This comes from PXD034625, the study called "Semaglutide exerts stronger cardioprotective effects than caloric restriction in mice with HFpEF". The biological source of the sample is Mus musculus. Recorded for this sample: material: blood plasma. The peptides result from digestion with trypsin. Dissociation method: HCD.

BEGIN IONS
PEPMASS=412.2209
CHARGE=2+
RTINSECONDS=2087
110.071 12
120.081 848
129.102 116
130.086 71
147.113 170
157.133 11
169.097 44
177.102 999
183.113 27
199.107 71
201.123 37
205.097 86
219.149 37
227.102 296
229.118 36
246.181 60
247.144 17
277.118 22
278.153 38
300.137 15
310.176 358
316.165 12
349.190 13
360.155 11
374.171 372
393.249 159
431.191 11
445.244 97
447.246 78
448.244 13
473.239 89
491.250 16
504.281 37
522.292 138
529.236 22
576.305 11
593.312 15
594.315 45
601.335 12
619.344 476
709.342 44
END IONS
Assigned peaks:
m/z 147.113: y1
m/z 246.181: y2
m/z 393.249: y3
m/z 522.292: y4
m/z 619.344: y5
m/z 310.176: y5(2+)
m/z 205.097: b2
m/z 431.191: b4
m/z 129.102: y1-18
m/z 130.086: y1-17
m/z 504.281: y4-18
m/z 601.335: y5-18
m/z 177.102: a2
m/z 199.107: internal PE-28
m/z 219.149: internal FV-28
m/z 227.102: internal PE
m/z 247.144: internal FV
m/z 277.118: internal EF
m/z 374.171: internal FPE
m/z 473.239: internal PEFV
m/z 120.081: Imm-F
Top hit: GFPEFVK (confident, 98%)
Chemical formula: C41H58N8O10; Calculated monoisotopic mass: 822.4276 Da; Cleavages seen: 5 of 6; Protein's organism: Mus musculus; Observed mass: 822.427 Da; Order not shown by the fragments: G1-F2